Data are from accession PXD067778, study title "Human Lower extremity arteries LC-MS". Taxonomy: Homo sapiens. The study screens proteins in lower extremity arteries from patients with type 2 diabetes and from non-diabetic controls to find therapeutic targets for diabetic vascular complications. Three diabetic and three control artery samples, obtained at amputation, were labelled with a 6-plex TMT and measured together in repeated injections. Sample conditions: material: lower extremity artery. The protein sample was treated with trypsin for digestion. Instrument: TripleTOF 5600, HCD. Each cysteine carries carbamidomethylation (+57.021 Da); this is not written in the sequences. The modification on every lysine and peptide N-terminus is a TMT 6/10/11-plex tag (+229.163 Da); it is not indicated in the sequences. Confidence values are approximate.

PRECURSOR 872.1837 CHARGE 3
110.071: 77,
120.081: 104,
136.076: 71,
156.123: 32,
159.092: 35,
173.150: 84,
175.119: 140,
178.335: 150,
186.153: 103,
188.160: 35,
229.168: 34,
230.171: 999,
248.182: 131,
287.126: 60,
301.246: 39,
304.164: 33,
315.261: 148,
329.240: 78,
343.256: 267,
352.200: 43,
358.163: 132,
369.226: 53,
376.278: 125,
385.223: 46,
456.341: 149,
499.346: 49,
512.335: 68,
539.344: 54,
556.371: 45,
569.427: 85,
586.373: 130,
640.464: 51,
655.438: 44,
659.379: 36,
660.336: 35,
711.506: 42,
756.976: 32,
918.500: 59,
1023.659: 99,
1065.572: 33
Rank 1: LIIAATKLDDIGEYTYK
Estimated probability: 99%
Close rivals: none found
PTMs: only the fixed ones | Theoretical neutral mass: 2613.5238 Da | Intensity explained: 50% | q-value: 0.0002 | Neutral mass: 2613.529 Da
Explained peaks:
m/z 136.076: Y immonium
m/z 230.171: intact tag
m/z 315.261: a1
m/z 343.256: b1
m/z 376.278: y1
m/z 456.341: b2
m/z 539.344: y2
m/z 569.427: b3
m/z 640.464: b4
m/z 711.506: b5
m/z 756.976: b10²⁺